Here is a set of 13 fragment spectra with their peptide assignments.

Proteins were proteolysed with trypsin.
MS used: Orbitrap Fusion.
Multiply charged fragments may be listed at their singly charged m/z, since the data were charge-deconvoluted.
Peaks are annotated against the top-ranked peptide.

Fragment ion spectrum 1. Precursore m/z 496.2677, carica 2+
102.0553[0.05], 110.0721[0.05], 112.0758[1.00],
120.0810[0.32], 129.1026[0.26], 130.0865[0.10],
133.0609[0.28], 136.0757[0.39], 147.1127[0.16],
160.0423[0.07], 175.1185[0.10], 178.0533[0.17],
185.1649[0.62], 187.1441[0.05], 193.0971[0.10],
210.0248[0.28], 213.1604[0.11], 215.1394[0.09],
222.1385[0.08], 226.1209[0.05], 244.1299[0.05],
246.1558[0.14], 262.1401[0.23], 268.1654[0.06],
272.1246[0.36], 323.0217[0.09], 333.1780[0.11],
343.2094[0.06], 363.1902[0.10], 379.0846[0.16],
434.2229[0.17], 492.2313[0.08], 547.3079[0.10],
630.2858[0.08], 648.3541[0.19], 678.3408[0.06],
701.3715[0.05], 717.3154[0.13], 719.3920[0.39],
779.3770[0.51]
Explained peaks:
| m/z | ion |
|---|---|
| 102.0553 | immonium E |
| 129.1026 | y(1)-H2O |
| 130.0865 | y(1)-NH3 |
| 147.1127 | y(1) |
| 185.1649 | a(2) |
| 213.1604 | b(2) |
| 244.1299 | y(2)-H2O |
| 262.1401 | y(2) |
| 363.1902 | y(3) |
| 492.2313 | y(4) |
| 678.3408 | y(6) |
| 779.3770 | y(7) |
ID: VITSVETDK (firm)

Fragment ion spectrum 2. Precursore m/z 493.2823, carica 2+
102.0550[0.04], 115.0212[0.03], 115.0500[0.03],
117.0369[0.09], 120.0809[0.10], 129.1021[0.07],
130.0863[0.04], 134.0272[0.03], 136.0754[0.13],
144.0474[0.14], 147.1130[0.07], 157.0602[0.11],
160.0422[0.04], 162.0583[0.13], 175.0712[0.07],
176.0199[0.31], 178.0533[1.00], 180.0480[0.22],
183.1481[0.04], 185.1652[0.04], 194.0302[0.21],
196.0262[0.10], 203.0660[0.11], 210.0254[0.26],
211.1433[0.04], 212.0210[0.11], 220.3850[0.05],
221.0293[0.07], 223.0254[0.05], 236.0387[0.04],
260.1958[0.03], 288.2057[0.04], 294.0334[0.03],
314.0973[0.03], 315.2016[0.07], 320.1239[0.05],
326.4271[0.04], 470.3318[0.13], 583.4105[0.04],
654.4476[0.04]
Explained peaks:
| m/z | ion |
|---|---|
| 102.0550 | immonium E |
| 129.1021 | y(1)-H2O |
| 130.0863 | y(1)-NH3 |
| 147.1130 | y(1) |
| 175.0712 | a(2) |
| 203.0660 | b(2) |
| 260.1958 | y(2) |
| 314.0973 | b(3)-H2O |
| 470.3318 | y(4) |
| 583.4105 | y(5) |
| 654.4476 | y(6) |
ID: SDEALPLLK (good)

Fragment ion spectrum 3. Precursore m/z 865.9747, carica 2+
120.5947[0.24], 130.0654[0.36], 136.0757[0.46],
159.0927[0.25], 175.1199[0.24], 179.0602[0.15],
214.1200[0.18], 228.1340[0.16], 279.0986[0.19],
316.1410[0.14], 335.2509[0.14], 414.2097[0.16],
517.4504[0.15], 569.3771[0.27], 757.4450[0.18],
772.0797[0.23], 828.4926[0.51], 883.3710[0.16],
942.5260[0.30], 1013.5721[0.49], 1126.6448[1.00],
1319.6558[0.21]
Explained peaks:
| m/z | ion |
|---|---|
| 136.0757 | immonium Y |
| 175.1199 | y(1) |
| 214.1200 | int(NV) |
| 228.1340 | int(IN) |
| 279.0986 | b(2) |
| 569.3771 | y(5) |
| 757.4450 | y(7) |
| 828.4926 | y(8) |
| 942.5260 | y(9) |
| 1013.5721 | y(10) |
| 1126.6448 | y(11) |
ID: YDINVLANASTPIALR (firm)

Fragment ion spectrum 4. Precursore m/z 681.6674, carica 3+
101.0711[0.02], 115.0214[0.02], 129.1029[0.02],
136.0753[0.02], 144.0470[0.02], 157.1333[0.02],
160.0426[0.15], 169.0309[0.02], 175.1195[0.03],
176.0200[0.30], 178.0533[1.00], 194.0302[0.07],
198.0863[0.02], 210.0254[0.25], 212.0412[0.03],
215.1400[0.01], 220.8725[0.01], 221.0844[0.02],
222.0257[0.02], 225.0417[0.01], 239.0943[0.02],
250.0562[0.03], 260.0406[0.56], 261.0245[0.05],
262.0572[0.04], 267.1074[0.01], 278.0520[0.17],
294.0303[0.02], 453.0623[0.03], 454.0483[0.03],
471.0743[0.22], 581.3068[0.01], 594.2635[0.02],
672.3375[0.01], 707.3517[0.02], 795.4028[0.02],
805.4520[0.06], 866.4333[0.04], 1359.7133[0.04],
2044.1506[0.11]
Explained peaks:
| m/z | ion |
|---|---|
| 101.0711 | immonium Q |
| 136.0753 | immonium Y |
| 175.1195 | y(1) |
| 198.0863 | b(3)^2+ |
| 267.1074 | b(2) |
| 581.3068 | y(4) |
| 594.2635 | b(5) |
| 707.3517 | b(6) |
| 795.4028 | y(6) |
| 866.4333 | y(7) |
ID: EHQAQIQNDLADVDYKR (good)

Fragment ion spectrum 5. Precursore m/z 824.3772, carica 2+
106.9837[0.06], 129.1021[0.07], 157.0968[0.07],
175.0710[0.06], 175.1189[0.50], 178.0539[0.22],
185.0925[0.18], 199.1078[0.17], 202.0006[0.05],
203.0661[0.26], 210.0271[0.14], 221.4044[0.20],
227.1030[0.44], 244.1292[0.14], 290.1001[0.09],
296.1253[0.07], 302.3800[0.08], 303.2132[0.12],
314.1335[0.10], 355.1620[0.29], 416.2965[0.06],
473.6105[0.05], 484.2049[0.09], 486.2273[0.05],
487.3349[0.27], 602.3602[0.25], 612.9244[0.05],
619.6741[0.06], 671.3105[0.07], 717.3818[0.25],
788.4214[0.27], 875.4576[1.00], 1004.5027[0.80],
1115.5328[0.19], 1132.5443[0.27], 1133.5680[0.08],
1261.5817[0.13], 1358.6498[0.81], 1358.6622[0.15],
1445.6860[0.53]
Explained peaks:
| m/z | ion |
|---|---|
| 157.0968 | int(SP-CO) |
| 175.0710 | a(2) |
| 175.1189 | y(1) |
| 185.0925 | int(SP) |
| 199.1078 | int(PE-CO) |
| 203.0661 | b(2) |
| 227.1030 | int(PE) |
| 290.1001 | b(3) |
| 296.1253 | int(SPE-H2O) |
| 303.2132 | y(2) |
| 314.1335 | int(SPE) |
| 355.1620 | int(PEQ) |
| 416.2965 | y(3) |
| 484.2049 | int(PEQE) |
| 487.3349 | y(4) |
| 602.3602 | y(5) |
| 671.3105 | y(12)-NH3^2+ |
| 717.3818 | y(6) |
| 788.4214 | y(7) |
| 875.4576 | y(8) |
| 1004.5027 | y(9) |
| 1115.5328 | y(10)-NH3 |
| 1132.5443 | y(10) |
| 1358.6498 | y(12) |
| 1445.6860 | y(13) |
ID: SDSPEQESADDALKR (firm)

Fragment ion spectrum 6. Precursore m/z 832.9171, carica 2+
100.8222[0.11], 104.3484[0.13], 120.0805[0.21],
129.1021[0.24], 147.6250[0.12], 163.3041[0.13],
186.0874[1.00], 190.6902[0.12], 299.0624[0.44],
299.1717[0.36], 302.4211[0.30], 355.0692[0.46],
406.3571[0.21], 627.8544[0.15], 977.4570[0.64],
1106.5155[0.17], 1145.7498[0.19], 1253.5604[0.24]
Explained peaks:
| m/z | ion |
|---|---|
| 120.0805 | immonium F |
| 186.0874 | b(2) |
| 299.1717 | b(3) |
| 977.4570 | y(8) |
| 1106.5155 | y(9) |
| 1253.5604 | y(10) |
ID: GQLLFEPNEDFSLR (good)

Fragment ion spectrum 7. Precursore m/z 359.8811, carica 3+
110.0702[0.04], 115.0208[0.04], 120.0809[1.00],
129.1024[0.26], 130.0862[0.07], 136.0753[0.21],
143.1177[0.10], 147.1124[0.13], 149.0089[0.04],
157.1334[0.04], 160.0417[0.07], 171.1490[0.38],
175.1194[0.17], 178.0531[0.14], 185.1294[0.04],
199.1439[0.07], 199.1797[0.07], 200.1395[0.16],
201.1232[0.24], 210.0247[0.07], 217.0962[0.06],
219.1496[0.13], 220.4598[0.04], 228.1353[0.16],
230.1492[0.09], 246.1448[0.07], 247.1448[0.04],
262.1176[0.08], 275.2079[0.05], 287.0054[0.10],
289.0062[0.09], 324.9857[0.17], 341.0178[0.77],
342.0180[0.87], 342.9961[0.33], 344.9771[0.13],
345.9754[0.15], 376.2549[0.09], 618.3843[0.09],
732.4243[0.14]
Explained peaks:
| m/z | ion |
|---|---|
| 120.0809 | immonium F |
| 129.1024 | y(1)-H2O |
| 130.0862 | y(1)-NH3 |
| 147.1124 | y(1) |
| 171.1490 | a(2) |
| 199.1439 | b(2) |
| 275.2079 | y(2) |
| 376.2549 | y(3) |
| 618.3843 | y(5) |
| 732.4243 | y(6) |
ID: VVFNEITKK (firm)

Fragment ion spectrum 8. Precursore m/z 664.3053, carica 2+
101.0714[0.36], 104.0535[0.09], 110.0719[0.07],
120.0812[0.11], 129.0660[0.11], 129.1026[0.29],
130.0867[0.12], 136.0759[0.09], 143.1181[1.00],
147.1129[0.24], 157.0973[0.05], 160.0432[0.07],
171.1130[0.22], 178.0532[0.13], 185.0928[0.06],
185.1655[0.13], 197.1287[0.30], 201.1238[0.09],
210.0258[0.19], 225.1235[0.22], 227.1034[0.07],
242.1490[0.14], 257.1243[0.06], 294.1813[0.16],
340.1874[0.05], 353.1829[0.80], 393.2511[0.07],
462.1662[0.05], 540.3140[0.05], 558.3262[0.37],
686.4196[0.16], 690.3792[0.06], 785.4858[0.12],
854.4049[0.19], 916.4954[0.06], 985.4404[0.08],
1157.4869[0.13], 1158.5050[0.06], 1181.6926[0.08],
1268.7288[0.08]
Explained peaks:
| m/z | ion |
|---|---|
| 104.0535 | immonium M |
| 120.0812 | immonium F |
| 129.1026 | y(1)-H2O |
| 130.0867 | y(1)-NH3 |
| 143.1181 | a(2) |
| 147.1129 | y(1) |
| 171.1130 | b(2) |
| 294.1813 | y(2) |
| 393.2511 | y(3) |
| 462.1662 | int(SC[+57.0215]DV) |
| 854.4049 | y(7) |
| 985.4404 | y(8) |
| 1157.4869 | y(10) |
ID: GIGDMSC[+57.0215]DVVFK (firm)

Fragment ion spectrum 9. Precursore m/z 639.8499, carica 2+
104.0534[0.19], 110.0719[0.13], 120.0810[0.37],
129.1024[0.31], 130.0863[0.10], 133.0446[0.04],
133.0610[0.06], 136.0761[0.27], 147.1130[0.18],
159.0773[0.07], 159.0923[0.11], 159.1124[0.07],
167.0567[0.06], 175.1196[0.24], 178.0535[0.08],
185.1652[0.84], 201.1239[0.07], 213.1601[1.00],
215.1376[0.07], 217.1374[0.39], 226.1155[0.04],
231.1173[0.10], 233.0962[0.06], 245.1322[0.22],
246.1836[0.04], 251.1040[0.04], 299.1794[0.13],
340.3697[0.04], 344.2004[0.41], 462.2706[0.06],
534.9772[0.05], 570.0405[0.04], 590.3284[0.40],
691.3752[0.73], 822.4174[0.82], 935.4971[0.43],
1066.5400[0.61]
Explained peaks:
| m/z | ion |
|---|---|
| 104.0534 | immonium M |
| 159.0773 | int(TG) |
| 175.1196 | y(1) |
| 185.1652 | a(2) |
| 201.1239 | int(SI) |
| 213.1601 | b(2) |
| 217.1374 | int(ML-CO) |
| 231.1173 | int(VM) |
| 233.0962 | int(MT) |
| 245.1322 | int(ML) |
| 344.2004 | b(3) |
| 462.2706 | y(4) |
| 590.3284 | y(6) |
| 691.3752 | y(7) |
| 822.4174 | y(8) |
| 935.4971 | y(9) |
| 1066.5400 | y(10) |
ID: LVMLMTGASSIR (firm)

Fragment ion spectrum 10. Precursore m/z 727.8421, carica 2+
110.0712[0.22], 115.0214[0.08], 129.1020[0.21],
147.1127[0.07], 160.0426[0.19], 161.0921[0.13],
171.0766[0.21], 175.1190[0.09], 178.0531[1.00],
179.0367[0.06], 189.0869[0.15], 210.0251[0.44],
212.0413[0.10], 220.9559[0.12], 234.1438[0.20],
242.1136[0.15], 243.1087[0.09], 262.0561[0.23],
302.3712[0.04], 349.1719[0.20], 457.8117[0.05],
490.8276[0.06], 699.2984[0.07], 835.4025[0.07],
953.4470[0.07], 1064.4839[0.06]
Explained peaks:
| m/z | ion |
|---|---|
| 129.1020 | y(1)-H2O |
| 147.1127 | y(1) |
| 161.0921 | a(2) |
| 171.0766 | b(2)-H2O |
| 189.0869 | b(2) |
| 234.1438 | y(2) |
| 242.1136 | b(3)-H2O |
| 349.1719 | y(3) |
| 1064.4839 | y(9)-NH3 |
ID: TSANQTQDFIDSK (good)

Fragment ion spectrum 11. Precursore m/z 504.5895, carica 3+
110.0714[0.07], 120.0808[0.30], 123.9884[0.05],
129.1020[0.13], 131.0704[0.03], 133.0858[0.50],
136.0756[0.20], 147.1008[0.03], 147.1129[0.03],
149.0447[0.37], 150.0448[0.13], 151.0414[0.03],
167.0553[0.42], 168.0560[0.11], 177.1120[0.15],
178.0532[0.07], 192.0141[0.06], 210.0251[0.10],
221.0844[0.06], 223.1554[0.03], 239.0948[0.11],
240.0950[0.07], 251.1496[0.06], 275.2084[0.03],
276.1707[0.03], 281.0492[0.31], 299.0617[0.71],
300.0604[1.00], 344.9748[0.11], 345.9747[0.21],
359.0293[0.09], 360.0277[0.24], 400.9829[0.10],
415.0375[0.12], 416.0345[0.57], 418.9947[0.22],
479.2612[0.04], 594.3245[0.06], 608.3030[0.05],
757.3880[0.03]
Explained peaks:
| m/z | ion |
|---|---|
| 110.0714 | immonium H |
| 120.0808 | immonium F |
| 129.1020 | y(1)-H2O |
| 136.0756 | immonium Y |
| 147.1129 | y(1) |
| 223.1554 | a(2) |
| 251.1496 | b(2) |
| 275.2084 | y(2) |
| 479.2612 | b(4) |
| 594.3245 | y(5) |
| 608.3030 | b(5) |
| 757.3880 | y(6) |
ID: HLLDEFYGDFKK (good)

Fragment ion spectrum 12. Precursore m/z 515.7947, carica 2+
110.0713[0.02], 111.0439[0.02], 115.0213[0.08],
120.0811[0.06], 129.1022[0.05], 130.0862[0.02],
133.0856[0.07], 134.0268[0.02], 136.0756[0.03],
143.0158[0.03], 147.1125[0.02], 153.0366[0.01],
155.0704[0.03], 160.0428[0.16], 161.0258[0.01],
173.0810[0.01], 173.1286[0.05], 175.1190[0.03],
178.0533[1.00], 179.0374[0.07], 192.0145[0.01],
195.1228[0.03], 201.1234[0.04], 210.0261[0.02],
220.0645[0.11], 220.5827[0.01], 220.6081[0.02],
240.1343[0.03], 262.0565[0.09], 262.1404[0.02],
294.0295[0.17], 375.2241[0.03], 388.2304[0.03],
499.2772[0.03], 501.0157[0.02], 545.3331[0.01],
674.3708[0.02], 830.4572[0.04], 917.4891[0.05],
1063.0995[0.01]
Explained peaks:
| m/z | ion |
|---|---|
| 129.1022 | y(1)-H2O |
| 130.0862 | y(1)-NH3 |
| 147.1125 | y(1) |
| 173.1286 | a(2) |
| 201.1234 | b(2) |
| 240.1343 | b(3)-H2O |
| 262.1404 | y(2) |
| 375.2241 | y(3) |
| 545.3331 | y(5) |
| 674.3708 | y(6) |
| 830.4572 | y(8) |
| 917.4891 | y(9) |
ID: LSGVEAVIDK (good)

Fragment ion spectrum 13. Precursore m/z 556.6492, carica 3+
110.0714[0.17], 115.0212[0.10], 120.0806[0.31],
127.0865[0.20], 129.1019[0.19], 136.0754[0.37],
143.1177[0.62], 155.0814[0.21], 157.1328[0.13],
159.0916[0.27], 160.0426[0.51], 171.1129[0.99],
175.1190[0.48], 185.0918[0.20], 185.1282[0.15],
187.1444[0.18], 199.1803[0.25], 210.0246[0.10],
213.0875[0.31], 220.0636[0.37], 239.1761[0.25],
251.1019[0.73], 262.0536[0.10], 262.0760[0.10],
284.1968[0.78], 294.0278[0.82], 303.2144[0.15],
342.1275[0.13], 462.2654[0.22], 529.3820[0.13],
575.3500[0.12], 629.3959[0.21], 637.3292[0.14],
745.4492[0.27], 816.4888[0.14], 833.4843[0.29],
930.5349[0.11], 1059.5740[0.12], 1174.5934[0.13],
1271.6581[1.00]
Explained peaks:
| m/z | ion |
|---|---|
| 143.1177 | a(2) |
| 157.1328 | int(AL-CO) |
| 171.1129 | b(2) |
| 175.1190 | y(1) |
| 185.0918 | int(PD-CO) |
| 185.1282 | int(AL) |
| 213.0875 | int(PD) |
| 284.1968 | b(3) |
| 303.2144 | y(2) |
| 342.1275 | int(PDE) |
| 529.3820 | y(4) |
| 745.4492 | y(6) |
| 816.4888 | y(7) |
| 930.5349 | y(8) |
| 1059.5740 | y(9) |
| 1271.6581 | y(11) |
ID: VALLPDENASELIKR (firm)